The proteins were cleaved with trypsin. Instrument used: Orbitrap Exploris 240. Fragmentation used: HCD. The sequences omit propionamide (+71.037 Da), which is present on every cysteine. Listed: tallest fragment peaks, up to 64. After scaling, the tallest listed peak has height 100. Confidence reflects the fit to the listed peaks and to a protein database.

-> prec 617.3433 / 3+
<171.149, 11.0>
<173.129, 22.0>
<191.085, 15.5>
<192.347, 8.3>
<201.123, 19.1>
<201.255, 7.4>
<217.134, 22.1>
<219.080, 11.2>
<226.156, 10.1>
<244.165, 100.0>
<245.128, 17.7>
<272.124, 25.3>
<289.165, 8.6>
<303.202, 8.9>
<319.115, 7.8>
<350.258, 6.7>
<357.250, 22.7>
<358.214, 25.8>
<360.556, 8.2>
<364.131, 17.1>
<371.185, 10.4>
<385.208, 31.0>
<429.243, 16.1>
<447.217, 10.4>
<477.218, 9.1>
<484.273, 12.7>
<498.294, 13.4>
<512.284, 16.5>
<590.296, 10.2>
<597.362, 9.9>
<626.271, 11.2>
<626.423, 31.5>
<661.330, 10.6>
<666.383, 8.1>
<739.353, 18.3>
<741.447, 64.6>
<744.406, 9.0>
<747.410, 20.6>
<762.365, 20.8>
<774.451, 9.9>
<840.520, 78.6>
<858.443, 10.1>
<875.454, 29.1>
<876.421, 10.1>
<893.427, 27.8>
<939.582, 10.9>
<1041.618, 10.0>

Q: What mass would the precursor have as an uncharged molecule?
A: Take the m/z, subtract 1.00728, multiply what remains by 3, and you get 1849.008 Da.

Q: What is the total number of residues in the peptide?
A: 17 residues in total.

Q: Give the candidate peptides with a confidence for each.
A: {"MSYPFLATVVDGVLLPK": "high, 99%"}

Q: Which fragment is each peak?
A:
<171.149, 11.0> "?"
<173.129, 22.0> "TV-CO internal"
<191.085, 15.5> "a2"
<192.347, 8.3> "?"
<201.123, 19.1> "TV internal"
<201.255, 7.4> "?"
<217.134, 22.1> "PF-CO internal"
<219.080, 11.2> "b2"
<226.156, 10.1> "y2-H2O"
<244.165, 100.0> "y2"
<245.128, 17.7> "PF internal"
<272.124, 25.3> "VDG internal"
<289.165, 8.6> "?"
<303.202, 8.9> "?"
<319.115, 7.8> "?"
<350.258, 6.7> "?"
<357.250, 22.7> "y3"
<358.214, 25.8> "PFL internal"
<360.556, 8.2> "?"
<364.131, 17.1> "b3-H2O"
<371.185, 10.4> "?"
<385.208, 31.0> "DGVL internal"
<429.243, 16.1> "?"
<447.217, 10.4> "?"
<477.218, 9.1> "?"
<484.273, 12.7> "?"
<498.294, 13.4> "?"
<512.284, 16.5> "?"
<590.296, 10.2> "?"
<597.362, 9.9> "?"
<626.271, 11.2> "b5"
<626.423, 31.5> "y6"
<661.330, 10.6> "?"
<666.383, 8.1> "?"
<739.353, 18.3> "b6"
<741.447, 64.6> "y7"
<744.406, 9.0> "?"
<747.410, 20.6> "?"
<762.365, 20.8> "?"
<774.451, 9.9> "?"
<840.520, 78.6> "y8"
<858.443, 10.1> "?"
<875.454, 29.1> "?"
<876.421, 10.1> "?"
<893.427, 27.8> "b8-H2O"
<939.582, 10.9> "y9"
<1041.618, 10.0> "?"

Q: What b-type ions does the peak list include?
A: b2, b5 and b6.